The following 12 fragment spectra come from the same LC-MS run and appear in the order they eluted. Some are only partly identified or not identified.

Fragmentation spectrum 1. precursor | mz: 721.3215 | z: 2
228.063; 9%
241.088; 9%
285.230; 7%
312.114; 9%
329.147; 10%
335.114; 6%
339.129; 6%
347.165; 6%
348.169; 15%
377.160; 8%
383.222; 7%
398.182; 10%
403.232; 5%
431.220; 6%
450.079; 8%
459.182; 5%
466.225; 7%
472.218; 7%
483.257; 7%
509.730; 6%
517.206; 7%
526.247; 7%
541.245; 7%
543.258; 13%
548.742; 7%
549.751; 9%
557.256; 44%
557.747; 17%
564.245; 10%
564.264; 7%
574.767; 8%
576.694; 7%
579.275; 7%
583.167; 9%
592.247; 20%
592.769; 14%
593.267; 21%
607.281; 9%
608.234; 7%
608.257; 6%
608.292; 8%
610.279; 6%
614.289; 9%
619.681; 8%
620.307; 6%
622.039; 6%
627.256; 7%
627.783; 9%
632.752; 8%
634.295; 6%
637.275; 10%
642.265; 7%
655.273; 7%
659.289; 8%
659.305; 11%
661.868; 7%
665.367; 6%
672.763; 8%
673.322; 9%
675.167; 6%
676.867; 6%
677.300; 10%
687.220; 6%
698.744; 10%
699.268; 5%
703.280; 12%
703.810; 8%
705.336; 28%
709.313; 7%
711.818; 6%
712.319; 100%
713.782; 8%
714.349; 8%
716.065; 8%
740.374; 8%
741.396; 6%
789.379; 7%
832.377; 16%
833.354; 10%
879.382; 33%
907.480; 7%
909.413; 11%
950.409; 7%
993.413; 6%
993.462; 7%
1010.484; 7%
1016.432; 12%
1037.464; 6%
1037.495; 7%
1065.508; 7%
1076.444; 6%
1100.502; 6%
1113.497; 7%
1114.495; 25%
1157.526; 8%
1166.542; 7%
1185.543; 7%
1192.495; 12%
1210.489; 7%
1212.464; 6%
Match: EQAPHC[+71.0371]IC[+71.0371]AN[+0.9840]GR
Certainty: 0.95
Backbone bonds with an ion: 8 of 11; Source protein: Alpha-2-macroglobulin (A2M, P01023); Order taken from the database: E1-Q2, C8-A9, G11-R12
Assignments: b3-NH3 312.114, b3 329.147, y3 347.165, y9-NH3 2+ 548.742, y9 2+ 557.256, y5 592.247, y10 2+ 592.769, y6 705.336, precursor-H2O 2+ 712.319, b7-H2O 832.377, b7-NH3 833.354, y7 879.382, y8 1016.432, y9 1113.497, b10-H2O 1192.495, b10 1210.489

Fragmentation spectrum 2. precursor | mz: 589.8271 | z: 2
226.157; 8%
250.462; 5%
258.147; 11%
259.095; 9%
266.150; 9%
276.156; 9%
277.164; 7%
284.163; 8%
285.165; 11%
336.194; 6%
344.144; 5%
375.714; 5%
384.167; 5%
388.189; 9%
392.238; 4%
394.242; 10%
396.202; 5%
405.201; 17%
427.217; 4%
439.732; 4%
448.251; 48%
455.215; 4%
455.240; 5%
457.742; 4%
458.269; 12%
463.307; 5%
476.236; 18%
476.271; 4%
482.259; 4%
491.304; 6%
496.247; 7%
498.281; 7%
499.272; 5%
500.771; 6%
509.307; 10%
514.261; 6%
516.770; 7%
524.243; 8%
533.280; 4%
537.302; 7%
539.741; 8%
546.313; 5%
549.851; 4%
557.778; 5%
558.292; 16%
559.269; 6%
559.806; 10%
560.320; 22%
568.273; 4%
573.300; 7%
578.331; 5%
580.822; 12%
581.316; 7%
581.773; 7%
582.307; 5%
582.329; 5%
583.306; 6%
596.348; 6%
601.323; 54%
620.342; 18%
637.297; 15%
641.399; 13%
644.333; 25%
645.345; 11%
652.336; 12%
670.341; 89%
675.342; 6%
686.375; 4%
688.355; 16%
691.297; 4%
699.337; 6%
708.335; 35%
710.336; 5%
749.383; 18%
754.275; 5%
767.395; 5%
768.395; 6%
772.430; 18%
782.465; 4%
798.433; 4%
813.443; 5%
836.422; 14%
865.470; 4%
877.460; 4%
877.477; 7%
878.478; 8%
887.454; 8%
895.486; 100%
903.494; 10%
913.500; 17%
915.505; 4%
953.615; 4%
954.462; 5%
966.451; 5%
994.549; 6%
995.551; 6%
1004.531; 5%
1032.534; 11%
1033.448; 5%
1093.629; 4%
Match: SPVPKS[-18.0106]PVEEK
Certainty: 0.90
Backbone bonds with an ion: 9 of 10; Source protein: Neurofilament medium polypeptide (NEFM, P07197); Order taken from the database: P7-V8
Assignments: internal-PK 226.157, y2-H2O 258.147, internal-EE 259.095, b3-H2O 266.150, y2 276.156, b3 284.163, internal-VPKS[-18.0106] 394.242, y3 405.201, y8-NH3 2+ 439.732, y8 2+ 448.251, internal-PVEE 455.215, b5-H2O 491.304, b5 509.307, b10 2+ 516.770, y10-H2O 2+ 537.302, y10 2+ 546.313, b6-H2O 560.320, b6 578.331, precursor-H2O 2+ 580.822, precursor-NH3 2+ 581.316, y5-H2O 583.306, y5 601.323, internal-PKS[-18.0106]PVE 620.342, y6-H2O 652.336, y6 670.341, y7 798.433, y8-H2O 877.477, y8-NH3 878.478, y8 895.486, b9 903.494, y9 994.549, y9 isotope 995.551, b10 1032.534

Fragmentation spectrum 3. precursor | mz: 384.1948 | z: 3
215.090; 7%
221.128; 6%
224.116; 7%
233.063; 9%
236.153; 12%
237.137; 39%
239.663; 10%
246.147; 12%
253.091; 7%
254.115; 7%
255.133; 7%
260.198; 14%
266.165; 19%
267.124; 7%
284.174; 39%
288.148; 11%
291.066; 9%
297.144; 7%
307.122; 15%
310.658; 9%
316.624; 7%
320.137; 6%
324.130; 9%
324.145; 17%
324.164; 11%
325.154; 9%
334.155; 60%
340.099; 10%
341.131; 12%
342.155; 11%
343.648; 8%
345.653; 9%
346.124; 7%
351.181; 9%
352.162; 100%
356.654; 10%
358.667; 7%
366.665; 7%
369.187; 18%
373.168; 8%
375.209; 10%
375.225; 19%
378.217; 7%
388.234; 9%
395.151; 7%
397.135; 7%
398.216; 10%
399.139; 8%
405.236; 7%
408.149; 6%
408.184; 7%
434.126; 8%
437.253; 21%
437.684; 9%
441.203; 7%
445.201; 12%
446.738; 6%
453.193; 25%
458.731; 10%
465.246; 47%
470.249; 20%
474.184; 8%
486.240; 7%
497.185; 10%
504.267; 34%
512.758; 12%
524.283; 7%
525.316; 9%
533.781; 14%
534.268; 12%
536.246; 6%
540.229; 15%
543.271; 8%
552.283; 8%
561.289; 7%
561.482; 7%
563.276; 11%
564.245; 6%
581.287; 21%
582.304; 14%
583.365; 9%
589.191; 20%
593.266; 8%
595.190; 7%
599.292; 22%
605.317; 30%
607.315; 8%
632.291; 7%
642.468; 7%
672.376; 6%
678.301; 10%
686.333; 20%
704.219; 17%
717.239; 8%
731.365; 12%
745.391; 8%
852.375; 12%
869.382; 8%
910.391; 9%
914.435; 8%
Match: HVDISEWHK
Certainty: 0.99
Backbone bonds with an ion: 6 of 8; Source protein: Dihydropyrimidinase-related protein 2 (DPYSL2, Q16555); Order taken from the database: H1-V2, H8-K9
Assignments: b2 237.137, y2 284.174, a3 324.164, b3-H2O 334.155, b3 352.162, a4 437.253, b4 465.246, y3 470.249, a5 524.283, b5-H2O 534.268, b5 552.283, y4-H2O 581.287, y4 599.292, y5 686.333, y7 914.435

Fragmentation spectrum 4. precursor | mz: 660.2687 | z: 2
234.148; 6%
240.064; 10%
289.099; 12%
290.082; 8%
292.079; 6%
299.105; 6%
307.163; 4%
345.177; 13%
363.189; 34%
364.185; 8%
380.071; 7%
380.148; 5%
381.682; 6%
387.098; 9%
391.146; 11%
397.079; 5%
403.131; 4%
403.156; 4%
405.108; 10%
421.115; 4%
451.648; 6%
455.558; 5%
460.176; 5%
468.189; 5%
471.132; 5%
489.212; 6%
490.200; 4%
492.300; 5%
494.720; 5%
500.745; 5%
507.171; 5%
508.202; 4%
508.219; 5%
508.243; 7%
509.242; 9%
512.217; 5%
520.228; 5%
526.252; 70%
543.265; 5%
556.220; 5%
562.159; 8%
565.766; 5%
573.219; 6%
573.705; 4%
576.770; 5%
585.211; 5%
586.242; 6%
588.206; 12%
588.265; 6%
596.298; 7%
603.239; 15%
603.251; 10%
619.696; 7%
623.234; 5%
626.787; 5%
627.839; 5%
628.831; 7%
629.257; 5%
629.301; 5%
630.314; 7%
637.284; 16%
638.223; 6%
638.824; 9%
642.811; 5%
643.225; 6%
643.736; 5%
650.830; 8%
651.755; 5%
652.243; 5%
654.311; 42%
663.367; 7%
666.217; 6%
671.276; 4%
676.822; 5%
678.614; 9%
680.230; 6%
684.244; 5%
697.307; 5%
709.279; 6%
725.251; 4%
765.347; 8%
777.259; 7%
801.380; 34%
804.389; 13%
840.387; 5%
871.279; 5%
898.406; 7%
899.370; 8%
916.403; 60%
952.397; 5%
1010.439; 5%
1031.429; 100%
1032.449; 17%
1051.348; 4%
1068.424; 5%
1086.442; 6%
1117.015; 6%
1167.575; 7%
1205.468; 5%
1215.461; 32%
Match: NC[+71.0371]N[+0.9840]DFQYESK
Certainty: 0.99
Backbone bonds with an ion: 8 of 9; Source protein: 14-3-3 protein eta (YWHAH, Q04917); Order taken from the database: S9-K10
Assignments: y2 234.148, b2 289.099, internal-C[+71.0371]N[+0.9840] 290.082, y3-H2O 345.177, y3 363.189, internal-YES 380.148, b3-NH3 387.098, internal-C[+71.0371]N[+0.9840]D 405.108, internal-QYES 508.202, y4-H2O 508.243, y4 526.252, y9 2+ 603.239, y5-NH3 637.284, a5 638.223, precursor-NH3 2+ 651.755, y5 654.311, b5 666.217, b6-NH3 777.259, y6 801.380, y7-H2O 898.406, y7-NH3 899.370, y7 916.403, y8 1031.429, y9 1205.468

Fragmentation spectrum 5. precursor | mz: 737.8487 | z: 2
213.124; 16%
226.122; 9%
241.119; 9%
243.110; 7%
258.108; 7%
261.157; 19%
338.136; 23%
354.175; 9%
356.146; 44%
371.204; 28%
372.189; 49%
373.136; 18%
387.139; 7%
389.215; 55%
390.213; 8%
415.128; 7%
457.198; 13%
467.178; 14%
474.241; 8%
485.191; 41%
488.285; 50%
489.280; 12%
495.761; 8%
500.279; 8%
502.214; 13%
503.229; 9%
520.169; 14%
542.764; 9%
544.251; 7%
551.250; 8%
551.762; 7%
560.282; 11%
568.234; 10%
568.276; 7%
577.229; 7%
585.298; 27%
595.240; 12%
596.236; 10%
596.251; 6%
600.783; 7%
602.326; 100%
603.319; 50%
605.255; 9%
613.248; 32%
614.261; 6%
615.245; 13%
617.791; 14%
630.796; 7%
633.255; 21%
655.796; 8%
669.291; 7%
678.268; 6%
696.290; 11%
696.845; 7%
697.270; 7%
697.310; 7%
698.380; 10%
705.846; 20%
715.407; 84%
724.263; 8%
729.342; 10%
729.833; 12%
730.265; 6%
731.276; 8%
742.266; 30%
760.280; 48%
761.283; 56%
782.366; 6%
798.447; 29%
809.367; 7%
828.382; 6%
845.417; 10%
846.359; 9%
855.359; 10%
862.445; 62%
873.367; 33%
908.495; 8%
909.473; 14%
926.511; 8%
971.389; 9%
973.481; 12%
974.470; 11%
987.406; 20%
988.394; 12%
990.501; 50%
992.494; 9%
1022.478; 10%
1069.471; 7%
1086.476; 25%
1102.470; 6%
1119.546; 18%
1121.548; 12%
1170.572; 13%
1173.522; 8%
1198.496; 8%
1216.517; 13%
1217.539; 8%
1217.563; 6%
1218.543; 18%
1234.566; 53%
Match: [+27.9949]-EVDEQMLNVQNK
Certainty: 0.35
Assignments: y2 261.157, y3-H2O 371.204, y3-NH3 372.189, internal-DEQ 373.136, y3 389.215, y4 488.285, y5-NH3 585.298, y10-H2O 2+ 600.783, y5 602.326, y6-NH3 698.380, y6 715.407, precursor-NH3 2+ 729.342, b6-H2O 742.266, b6 760.280, b7-H2O 855.359, b7 873.367, b8 987.406, b9-NH3 1069.471, b9 1086.476

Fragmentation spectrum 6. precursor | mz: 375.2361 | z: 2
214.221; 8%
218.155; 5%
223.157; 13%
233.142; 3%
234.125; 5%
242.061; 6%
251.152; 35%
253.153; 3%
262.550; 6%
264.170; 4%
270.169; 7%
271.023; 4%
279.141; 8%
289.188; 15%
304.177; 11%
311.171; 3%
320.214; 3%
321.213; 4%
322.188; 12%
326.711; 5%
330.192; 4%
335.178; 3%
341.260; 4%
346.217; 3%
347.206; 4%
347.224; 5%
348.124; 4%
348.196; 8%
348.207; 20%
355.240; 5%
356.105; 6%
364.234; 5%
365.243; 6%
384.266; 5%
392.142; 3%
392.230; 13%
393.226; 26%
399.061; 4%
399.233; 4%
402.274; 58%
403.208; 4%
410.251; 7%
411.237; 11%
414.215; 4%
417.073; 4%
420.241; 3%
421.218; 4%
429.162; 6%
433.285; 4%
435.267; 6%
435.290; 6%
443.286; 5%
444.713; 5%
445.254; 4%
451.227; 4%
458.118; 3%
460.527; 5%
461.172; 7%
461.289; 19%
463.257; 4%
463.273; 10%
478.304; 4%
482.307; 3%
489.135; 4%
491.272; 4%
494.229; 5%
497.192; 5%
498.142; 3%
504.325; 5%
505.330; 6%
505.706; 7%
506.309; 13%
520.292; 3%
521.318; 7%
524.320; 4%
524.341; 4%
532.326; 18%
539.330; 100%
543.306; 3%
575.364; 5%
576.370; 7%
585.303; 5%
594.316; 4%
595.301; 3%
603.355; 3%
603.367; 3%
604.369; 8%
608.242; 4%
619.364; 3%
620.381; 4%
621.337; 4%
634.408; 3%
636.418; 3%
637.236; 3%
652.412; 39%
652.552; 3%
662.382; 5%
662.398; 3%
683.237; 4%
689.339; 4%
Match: PLHIAAK
Certainty: 0.50
Also possible: PLHLAAK, 0.50
These differ only by I and L, which have the same mass.
Assignments (first sequence): y5 2+ 270.169, y3 289.188, a3 320.214, internal-HIA 322.188, y6 2+ 326.711, b3-H2O 330.192, b3 348.207, internal-LHI 364.234, internal-HIAA 393.226, y4 402.274, b4 461.289, b5 532.326, y5 539.330, a6 575.364, b6 603.367, y6 652.412

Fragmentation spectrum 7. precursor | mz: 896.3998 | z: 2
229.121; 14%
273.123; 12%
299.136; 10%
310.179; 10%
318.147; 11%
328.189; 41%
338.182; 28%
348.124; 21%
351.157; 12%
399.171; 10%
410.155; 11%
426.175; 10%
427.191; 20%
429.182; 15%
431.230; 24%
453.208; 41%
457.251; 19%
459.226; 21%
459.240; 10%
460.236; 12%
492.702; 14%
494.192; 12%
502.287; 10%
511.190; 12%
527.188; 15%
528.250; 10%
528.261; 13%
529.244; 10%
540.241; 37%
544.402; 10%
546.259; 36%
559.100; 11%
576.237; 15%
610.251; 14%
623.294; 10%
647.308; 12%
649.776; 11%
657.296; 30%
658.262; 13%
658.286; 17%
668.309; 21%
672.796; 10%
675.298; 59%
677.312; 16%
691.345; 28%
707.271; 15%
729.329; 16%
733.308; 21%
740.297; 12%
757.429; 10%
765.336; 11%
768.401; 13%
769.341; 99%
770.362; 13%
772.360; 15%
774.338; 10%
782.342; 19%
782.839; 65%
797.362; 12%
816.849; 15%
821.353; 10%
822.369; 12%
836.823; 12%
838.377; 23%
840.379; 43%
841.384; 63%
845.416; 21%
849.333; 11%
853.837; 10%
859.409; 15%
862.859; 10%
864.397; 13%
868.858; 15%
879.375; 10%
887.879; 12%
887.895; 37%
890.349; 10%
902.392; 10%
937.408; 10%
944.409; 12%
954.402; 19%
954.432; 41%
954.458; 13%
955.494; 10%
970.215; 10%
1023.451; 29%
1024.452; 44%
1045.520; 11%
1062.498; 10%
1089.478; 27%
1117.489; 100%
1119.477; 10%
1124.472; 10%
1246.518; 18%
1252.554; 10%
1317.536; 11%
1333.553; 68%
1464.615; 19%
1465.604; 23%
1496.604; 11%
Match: VEVMSEYNATQSDYR
Certainty: 0.99
Backbone bonds with an ion: 12 of 14; Source protein: Syntaxin-1A (STX1A, Q16623); Order taken from the database: V1-E2, Y14-R15
Assignments: b2 229.121, b3-H2O 310.179, internal-VMS 318.147, b3 328.189, y2 338.182, internal-MSE 348.124, a4 431.230, y3 453.208, b4 459.226, b5-H2O 528.250, y4 540.241, b5 546.259, a6 647.308, b6-H2O 657.296, y11-H2O 2+ 658.286, y5 668.309, b6 675.298, y6 769.341, y13 2+ 782.342, y7-H2O 822.369, b7 838.377, y7 840.379, precursor-NH3 2+ 887.879, y8-NH3 937.408, y8 954.432, b9 1023.451, y9 1117.489, b10 1124.472, y10 1246.518, b11 1252.554, y11 1333.553, y12 1464.615

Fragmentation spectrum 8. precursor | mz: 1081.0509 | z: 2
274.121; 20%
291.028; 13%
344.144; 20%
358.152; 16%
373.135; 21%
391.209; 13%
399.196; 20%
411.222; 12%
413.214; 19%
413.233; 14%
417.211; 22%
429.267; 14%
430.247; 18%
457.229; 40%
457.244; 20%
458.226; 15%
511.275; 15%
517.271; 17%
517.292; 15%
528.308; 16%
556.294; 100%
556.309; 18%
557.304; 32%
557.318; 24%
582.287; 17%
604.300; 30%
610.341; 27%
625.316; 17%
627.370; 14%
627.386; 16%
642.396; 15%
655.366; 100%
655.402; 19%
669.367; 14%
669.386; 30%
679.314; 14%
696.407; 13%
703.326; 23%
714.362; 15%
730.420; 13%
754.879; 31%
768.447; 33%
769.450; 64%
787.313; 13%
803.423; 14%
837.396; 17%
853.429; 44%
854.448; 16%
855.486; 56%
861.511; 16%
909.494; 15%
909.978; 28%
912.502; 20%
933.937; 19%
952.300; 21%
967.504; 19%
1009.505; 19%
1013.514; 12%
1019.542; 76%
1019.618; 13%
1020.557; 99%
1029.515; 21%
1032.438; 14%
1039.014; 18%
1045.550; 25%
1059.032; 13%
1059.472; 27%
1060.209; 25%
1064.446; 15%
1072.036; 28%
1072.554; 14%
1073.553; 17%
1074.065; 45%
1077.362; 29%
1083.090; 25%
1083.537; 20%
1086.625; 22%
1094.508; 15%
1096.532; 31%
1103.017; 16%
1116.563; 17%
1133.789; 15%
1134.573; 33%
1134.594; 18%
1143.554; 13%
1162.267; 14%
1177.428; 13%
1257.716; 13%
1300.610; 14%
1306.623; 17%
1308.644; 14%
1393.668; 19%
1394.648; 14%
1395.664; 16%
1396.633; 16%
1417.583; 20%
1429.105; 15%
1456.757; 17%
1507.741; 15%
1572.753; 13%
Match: VDEIVVLSGDN[+0.9840]SKVTSEVNR
Certainty: 0.99
Backbone bonds with an ion: 12 of 19; Source protein: Flotillin-2 (FLOT2, Q14254); Order taken from the database: V1-E3, S12-V14, E17-R20
Assignments: b3 344.144, b4 457.229, y4 517.271, b5 556.294, y5 604.300, y11 2+ 625.316, a6 627.370, b6 655.366, b7 768.447, y15 2+ 803.423, b8 855.486, y17 2+ 909.494, b9 912.502, b10-H2O 1009.505, y9 1019.542, precursor-H2O 2+ 1072.036, precursor-NH3 2+ 1072.554, y10-H2O 1116.563, y10 1134.573, y12 1306.623, y13 1393.668, b14 1456.757

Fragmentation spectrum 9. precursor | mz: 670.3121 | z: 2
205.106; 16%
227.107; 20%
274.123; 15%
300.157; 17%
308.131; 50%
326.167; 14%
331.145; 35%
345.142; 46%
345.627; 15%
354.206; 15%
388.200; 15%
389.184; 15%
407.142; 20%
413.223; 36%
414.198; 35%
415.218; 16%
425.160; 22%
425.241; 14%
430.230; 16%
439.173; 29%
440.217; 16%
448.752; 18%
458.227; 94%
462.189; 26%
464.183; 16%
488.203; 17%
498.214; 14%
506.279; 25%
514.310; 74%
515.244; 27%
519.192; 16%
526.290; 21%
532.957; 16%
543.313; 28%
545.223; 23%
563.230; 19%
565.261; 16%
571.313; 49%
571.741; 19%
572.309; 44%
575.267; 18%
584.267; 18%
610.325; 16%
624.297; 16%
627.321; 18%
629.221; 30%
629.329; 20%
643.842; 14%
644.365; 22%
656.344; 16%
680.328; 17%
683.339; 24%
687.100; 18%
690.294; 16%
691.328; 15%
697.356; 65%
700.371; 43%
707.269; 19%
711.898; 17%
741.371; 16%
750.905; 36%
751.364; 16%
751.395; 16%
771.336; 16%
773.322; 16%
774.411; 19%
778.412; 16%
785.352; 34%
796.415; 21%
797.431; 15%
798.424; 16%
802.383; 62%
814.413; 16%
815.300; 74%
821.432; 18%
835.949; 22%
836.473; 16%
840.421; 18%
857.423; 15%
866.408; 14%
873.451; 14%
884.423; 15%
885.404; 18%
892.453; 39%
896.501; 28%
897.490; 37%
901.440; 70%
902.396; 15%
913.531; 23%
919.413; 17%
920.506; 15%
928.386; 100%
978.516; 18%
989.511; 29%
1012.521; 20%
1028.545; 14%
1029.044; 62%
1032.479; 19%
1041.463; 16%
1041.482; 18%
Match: ITENIGC[+71.0371]VMTGM
Certainty: 0.70
Assignments: y3 308.131, b3-H2O 326.167, a4 430.230, y4 439.173, b4-H2O 440.217, b4 458.227, b5 571.313, b6-H2O 610.325, b7-NH3 785.352, b7 802.383, b8-NH3 884.423, b8 901.440, b9 1032.479

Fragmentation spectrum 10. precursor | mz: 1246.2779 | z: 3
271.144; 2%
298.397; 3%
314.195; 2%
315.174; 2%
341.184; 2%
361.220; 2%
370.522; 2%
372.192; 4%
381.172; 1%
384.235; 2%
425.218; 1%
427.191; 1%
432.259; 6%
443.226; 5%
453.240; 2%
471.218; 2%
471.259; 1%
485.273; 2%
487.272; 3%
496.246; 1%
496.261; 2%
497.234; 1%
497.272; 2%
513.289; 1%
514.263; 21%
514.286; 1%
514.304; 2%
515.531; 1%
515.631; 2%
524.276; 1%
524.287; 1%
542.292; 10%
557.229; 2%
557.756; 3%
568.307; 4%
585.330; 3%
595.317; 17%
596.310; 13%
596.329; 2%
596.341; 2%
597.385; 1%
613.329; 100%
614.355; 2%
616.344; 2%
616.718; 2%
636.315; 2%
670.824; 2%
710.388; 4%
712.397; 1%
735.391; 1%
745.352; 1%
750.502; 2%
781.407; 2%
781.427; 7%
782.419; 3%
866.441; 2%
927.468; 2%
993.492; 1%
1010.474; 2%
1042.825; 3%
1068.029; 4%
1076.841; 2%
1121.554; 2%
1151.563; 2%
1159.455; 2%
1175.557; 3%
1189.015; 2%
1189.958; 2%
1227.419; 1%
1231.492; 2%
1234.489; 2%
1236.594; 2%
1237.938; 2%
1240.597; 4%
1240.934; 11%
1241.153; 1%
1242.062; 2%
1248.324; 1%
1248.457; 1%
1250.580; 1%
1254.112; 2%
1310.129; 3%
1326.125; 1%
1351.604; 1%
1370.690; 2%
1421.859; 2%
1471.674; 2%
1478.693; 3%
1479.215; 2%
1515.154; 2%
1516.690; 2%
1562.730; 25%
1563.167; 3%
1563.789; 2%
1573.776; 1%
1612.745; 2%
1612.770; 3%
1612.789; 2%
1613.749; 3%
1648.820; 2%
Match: AAATQAVPAPNQQPEVFC[+71.0371]NQIFINNEWHDAVSR
Certainty: 0.90
Backbone bonds with an ion: 9 of 32; Source protein: Aldehyde dehydrogenase, mitochondrial (ALDH2, P05091); Order taken from the database: A1-Q5, P10-V16, F17-F22, I23-D29, V31-R33
Assignments: y3 361.220, b5-H2O 425.218, y4 432.259, b5 443.226, internal-INNE 471.218, b6-H2O 496.246, b6-NH3 497.234, b6 514.263, b7-H2O 595.317, b7-NH3 596.310, b7 613.329, internal-PAPNQQ 636.315, y11 2+ 670.824, b8 710.388, b9 781.427, y20-NH3 2+ 1236.594, precursor-NH3 3+ 1240.597, precursor-NH3 3+ isotope 1240.934, y24 2+ 1478.693, y26 2+ 1562.730, b16 1573.776

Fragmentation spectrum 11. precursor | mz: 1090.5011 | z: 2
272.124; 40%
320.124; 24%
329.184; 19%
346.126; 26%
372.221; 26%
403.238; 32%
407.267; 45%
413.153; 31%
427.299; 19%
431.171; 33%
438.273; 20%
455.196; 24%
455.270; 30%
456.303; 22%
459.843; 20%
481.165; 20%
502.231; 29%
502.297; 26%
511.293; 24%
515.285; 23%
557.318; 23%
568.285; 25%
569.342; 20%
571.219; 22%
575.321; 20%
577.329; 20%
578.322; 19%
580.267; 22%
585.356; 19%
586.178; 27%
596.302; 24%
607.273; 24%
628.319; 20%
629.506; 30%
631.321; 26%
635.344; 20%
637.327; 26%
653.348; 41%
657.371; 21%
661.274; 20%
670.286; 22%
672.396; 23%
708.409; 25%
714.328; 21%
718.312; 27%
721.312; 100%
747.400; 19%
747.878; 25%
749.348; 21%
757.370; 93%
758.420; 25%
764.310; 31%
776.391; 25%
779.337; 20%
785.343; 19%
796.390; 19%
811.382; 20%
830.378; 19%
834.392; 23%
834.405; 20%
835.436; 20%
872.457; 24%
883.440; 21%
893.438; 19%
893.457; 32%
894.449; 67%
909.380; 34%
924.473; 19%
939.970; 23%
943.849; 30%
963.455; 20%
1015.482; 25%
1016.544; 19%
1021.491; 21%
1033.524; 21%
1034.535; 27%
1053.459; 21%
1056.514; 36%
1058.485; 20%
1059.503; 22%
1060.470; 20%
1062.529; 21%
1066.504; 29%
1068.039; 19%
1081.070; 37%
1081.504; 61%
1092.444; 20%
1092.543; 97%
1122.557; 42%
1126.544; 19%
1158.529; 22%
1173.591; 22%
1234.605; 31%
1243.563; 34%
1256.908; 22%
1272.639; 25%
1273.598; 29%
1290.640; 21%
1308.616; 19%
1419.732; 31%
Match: not identified

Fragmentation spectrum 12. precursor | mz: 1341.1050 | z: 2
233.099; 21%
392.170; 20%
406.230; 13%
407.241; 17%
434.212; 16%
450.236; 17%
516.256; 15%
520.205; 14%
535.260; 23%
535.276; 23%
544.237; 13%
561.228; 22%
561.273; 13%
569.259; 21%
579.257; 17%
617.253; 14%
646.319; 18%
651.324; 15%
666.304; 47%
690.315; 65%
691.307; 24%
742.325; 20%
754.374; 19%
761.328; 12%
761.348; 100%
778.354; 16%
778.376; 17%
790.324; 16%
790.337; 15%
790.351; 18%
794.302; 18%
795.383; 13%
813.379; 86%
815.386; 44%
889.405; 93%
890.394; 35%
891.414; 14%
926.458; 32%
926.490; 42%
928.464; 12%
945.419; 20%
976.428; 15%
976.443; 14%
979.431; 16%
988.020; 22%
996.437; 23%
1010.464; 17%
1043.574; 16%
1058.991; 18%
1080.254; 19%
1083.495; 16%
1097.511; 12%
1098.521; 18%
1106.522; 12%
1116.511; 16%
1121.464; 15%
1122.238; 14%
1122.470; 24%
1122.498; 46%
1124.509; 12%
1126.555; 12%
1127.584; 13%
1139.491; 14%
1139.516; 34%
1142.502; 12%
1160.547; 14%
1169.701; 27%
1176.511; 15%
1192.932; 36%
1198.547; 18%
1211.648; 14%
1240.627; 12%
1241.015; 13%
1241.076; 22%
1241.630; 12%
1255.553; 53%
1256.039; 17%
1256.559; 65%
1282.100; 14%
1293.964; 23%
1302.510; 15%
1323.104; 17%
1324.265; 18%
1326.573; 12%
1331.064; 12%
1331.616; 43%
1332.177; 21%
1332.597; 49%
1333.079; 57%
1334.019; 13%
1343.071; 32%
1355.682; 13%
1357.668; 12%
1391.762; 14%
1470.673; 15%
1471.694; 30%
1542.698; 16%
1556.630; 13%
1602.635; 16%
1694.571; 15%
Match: AVDFQEAQSYADDNSLLFMETSAK selected as M+1
Certainty: 0.70
Also possible: AVDFQEAQSYADDN[+0.9840]SLLFMETSAK, 0.05
The 1 Da shift has two readings: isotope or deamidation.
Assignments (first sequence): y4 406.230, internal-DFQE 520.205, y5 535.276, b5-NH3 544.237, b5 561.273, y6 666.304, b6 690.315, b7 761.348, y7-H2O 795.383, y7 813.379, b8 889.405, y8 926.458, b9 976.443, b10-NH3 1122.470, y20 2+ 1124.509, b10 1139.491, y11 1240.627, y11 isotope 1241.630, y22 2+ 1255.553, precursor-H2O 2+ 1331.616, y13 1470.673

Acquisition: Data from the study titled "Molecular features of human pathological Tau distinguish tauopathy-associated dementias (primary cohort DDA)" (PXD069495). organism=Homo sapiens. Sample details: material: cerebral cortex; clinical group: chronic traumatic encephalopathy; extract: sarkosyl-insoluble fraction. The sample was digested using trypsin. The measurements were made on timsTOF Pro.